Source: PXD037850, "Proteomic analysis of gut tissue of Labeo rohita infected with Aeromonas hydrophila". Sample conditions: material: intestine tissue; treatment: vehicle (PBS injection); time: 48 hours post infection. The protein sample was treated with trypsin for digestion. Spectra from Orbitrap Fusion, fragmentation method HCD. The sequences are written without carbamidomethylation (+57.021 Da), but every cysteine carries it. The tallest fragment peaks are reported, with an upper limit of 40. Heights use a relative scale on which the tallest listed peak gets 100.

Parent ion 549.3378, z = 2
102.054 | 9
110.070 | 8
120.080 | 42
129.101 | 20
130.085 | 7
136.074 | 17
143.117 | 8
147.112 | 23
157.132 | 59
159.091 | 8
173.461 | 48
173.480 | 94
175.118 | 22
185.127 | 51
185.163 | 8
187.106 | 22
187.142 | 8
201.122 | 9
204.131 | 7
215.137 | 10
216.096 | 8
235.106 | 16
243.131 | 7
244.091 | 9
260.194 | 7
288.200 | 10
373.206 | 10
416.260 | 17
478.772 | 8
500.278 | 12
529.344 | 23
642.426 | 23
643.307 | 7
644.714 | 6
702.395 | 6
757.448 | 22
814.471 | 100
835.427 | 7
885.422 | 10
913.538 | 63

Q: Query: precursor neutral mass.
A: Applying (m/z − 1.00728) × 2 yields 1096.661 Da.

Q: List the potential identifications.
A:
1) ALVGDIIQIR | very high

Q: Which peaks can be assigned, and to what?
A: 175.118 y1, 288.200 y2, 416.260 y3, 529.344 y4, 642.426 y5, 757.448 y6, 814.471 y7, 913.538 y8, 185.127 b2, 157.132 a2